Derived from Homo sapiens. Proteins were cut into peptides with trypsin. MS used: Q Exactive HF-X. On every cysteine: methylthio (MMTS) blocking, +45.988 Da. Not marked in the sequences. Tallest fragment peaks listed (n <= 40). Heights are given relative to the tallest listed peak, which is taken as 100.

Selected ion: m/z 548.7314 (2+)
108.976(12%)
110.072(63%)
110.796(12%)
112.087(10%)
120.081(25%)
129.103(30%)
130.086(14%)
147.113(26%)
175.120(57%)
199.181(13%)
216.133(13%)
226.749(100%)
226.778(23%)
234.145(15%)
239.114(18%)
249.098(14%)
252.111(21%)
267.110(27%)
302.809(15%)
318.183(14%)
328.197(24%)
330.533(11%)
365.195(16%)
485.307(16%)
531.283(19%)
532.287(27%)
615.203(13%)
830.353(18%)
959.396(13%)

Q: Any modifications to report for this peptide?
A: Nope.

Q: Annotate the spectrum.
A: 147.113 y1 +K; 234.145 y2 +S; 830.353 y8; 959.396 y9 +E; 267.110 b2 +HE; 615.203 b6; 129.103 y1-H2O; 130.086 y1-NH3; 216.133 y2-H2O; 249.098 b2-H2O; 239.114 a2; 110.072 imm. H; 120.081 imm. F

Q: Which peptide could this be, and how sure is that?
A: HECGAAFTSK (0.99)

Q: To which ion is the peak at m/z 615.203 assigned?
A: The peak at m/z 615.203 is the ion b6, which here means the first 6 residues (HECGAA), charge 1+.

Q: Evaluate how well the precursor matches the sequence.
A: Taking 548.7312 as the calculated m/z, the error equals +0.5 ppm.

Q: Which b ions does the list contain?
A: b2 and b6.